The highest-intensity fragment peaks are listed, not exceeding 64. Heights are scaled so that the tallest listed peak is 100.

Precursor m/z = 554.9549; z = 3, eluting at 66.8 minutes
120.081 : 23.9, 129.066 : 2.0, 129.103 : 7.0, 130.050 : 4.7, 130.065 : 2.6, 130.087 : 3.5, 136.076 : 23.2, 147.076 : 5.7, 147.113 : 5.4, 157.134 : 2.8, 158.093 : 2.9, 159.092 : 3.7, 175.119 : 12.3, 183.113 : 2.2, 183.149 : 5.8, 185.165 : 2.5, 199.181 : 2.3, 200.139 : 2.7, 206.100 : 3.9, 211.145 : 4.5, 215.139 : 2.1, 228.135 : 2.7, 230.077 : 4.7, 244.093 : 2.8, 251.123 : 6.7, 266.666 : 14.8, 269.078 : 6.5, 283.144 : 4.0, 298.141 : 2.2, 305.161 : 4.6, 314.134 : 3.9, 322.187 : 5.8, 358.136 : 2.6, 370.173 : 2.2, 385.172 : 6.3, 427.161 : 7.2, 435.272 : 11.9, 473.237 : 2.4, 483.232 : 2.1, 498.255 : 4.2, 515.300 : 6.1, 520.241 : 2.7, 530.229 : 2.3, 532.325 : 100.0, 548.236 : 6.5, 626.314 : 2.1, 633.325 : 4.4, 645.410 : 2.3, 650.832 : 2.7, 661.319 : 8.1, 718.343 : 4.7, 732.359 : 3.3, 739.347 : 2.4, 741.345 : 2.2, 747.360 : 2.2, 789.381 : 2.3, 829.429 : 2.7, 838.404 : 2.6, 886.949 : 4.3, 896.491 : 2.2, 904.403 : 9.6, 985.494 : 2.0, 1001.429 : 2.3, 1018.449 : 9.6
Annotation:
y1 +R: 175.119
y2 +F: 322.187
y3 +L: 435.272
y4 +P: 532.325
y4 2+: 266.666
y5 +I: 645.410
b5: 548.236
b6 +I: 661.319
b7 +G: 718.343
b8 +A: 789.381
b9 +D: 904.403
b10 +N: 1018.449
y1-NH3: 158.093
y2-NH3: 305.161
y4-NH3: 515.300
b3-H2O: 358.136
b5-H2O: 530.229
b10-NH3: 1001.429
a5: 520.241
a6: 633.325
int GA: 129.066
int IP-CO: 183.149
int NI-CO: 200.139
int IP: 211.145
int NI: 228.135
int DN: 230.077
int GAD: 244.093
int PDT: 314.134
int PDTA: 385.172
int PDTAI: 498.255
imm F: 120.081
imm Y: 136.076
Call: YPDTAIGADNIPLFR [confident]
Mass error: +0.9 ppm | Explained intensity: 73% | Bond coverage: 10 of 14 | Neutral mass: 1661.843 Da | Stretches of unproven order: Y1-A5

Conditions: Biological source: Maribacter sp. MAR_2009_72. Protease used: trypsin. Data were collected with HCD fragmentation on Q Exactive HF.